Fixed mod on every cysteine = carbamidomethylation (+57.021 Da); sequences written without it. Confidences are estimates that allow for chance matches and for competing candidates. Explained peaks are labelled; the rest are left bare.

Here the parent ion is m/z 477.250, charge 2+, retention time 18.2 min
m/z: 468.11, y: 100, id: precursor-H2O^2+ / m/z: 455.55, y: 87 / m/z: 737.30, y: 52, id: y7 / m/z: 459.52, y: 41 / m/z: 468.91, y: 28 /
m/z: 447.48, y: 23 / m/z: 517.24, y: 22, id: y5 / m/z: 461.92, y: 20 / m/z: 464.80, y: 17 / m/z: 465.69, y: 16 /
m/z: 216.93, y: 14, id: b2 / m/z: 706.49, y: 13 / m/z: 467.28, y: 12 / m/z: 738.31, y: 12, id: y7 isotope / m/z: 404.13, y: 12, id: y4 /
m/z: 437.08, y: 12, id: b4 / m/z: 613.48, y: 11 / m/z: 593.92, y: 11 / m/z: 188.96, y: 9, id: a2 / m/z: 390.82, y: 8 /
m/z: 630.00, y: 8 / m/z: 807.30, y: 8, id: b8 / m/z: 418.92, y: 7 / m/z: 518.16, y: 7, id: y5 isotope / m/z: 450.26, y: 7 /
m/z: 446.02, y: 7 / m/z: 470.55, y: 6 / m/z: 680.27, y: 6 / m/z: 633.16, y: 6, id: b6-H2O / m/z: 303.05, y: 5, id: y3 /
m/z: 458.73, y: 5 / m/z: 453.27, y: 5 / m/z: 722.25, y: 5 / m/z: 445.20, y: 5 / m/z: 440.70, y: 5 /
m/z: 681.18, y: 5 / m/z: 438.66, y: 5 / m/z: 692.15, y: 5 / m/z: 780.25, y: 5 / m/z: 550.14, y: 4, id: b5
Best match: DTGYLTGVK (99%)
Mods: none
Molecular formula: C42H68N10O15
Calculated mass: 952.4866 Da
Bond coverage: 5 of 8
Observed mass: 952.485 Da
Residues whose order the peaks leave open: D1-T2, G3-Y4, G7-V8

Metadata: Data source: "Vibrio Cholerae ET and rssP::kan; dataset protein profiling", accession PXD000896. Origin (species): Vibrio cholerae. The study asks how the rhomboid-like protease rhombosortase (RssP) affects the release of GlyGly-CTERM proteins such as the serine protease VesB by Vibrio cholerae. Culture supernatants of wild type and an rssP::kan insertion mutant grown in LB were pooled from three experiments, separated by SDS-PAGE into ten gel segments and compared by spectral counting. Conditions of this sample: strain: N16961 (El Tor O1); material: culture supernatant; genotype: rssP::kan (rhombosortase VC1981 insertion mutant); medium: LB broth; fraction: gel segment 10. Proteolysis: trypsin. For these measurements the instrument was LTQ Orbitrap Velos. Fragment m/z values are accurate only to about 0.5.